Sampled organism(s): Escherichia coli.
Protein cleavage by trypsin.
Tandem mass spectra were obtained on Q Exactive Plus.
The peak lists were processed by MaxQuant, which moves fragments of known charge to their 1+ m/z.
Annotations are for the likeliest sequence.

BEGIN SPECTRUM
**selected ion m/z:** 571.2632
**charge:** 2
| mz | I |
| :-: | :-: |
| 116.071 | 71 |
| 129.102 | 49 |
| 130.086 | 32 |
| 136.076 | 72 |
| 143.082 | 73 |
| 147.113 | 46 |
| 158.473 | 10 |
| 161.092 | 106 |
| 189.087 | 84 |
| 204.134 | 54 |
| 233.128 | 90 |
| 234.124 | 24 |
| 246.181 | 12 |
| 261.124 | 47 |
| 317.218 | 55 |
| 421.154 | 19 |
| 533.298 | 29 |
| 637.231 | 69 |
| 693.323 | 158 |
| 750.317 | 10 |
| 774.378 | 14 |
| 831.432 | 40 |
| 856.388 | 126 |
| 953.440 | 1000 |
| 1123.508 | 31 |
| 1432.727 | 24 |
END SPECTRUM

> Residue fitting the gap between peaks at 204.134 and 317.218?
For a gap of 113.084, the match is leucine or isoleucine (L/I), with residue mass 113.084.

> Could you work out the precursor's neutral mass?
Subtract 1.00728 from the m/z and multiply the result by 2: 1140.512 Da.

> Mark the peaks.
953.440: y8, 693.323: y6, 856.388: y7, 161.092: a2, 233.128: int PY-CO, 189.087: b2, 136.076: immonium Y, 637.231: int PYC[Carbamidomethyl]TD, 317.218: y3, 204.134: y2, 129.102: y1-H2O, 261.124: int PY, 147.113: y1, 130.086: y1-NH3, 533.298: y5, 421.154: int PYC[Carbamidomethyl], 750.317: int PYC[Carbamidomethyl]TDI

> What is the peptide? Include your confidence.
#1 STPYC[Carbamidomethyl]TDIGK, probability 0.99

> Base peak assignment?
At m/z 953.440: y8, corresponding to the last 8 residues (PYCTDIGK), charge 1+.

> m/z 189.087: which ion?
The peak at m/z 189.087 is the ion b2, which here means the first 2 residues (ST), charge 1+.

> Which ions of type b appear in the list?
b2.